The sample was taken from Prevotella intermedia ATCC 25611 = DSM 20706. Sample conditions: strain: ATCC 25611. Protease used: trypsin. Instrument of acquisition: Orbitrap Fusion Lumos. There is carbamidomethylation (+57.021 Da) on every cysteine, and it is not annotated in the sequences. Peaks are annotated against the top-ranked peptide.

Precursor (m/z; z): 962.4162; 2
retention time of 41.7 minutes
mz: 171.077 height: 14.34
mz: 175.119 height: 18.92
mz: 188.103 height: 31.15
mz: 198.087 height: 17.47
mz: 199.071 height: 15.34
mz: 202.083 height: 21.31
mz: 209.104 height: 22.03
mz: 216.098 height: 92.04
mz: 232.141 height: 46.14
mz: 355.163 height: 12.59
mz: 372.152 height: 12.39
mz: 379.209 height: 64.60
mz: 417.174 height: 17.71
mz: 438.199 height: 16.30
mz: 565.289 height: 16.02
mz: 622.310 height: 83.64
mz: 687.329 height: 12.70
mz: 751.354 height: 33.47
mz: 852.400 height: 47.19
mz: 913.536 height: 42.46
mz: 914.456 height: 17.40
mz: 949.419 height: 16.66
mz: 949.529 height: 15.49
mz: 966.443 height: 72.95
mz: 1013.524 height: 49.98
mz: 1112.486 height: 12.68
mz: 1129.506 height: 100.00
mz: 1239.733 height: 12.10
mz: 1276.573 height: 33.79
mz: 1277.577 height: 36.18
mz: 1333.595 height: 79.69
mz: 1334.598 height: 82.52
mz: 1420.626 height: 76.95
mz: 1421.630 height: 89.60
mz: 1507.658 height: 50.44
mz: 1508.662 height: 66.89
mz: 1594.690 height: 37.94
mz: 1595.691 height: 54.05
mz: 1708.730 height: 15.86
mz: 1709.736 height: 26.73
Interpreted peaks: 175.119 [y1+] | 232.141 [y2+] | 379.209 [y3+] | 565.289 [y4+] | 622.310 [y5+] | 751.354 [y6+] | 852.400 [y7+] | 966.443 [y8+] | 1129.506 [y9+] | 1276.573 [y10+] | 1333.595 [y11+] | 1420.626 [y12+] | 1507.658 [y13+] | 1594.690 [y14+] | 1708.730 [y15+] | 216.098 [b2+] | 417.174 [b4+] | 949.419 [y8-NH3+] | 1112.486 [y9-NH3+] | 198.087 [b2-H2O+] | 199.071 [b2-NH3+] | 188.103 [a2+] | 202.083 [internal NS] | 1277.577 [y10+ isotope] | 1334.598 [y11+ isotope] | 1421.630 [y12+ isotope] | 1508.662 [y13+ isotope] | 1595.691 [y14+ isotope] | 1709.736 [y15+ isotope]
Candidate sequences:
- NTNSSSGFYNTEGWFGR | almost certain, 99%
Modifications: none; Chemical formula: C84H114N24O29; Mass error: -0.3 ppm; Intensity explained: 86%; Bonds covered: 15 of 16; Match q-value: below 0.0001; Organism: Prevotella intermedia; Neutral mass: 1922.818 Da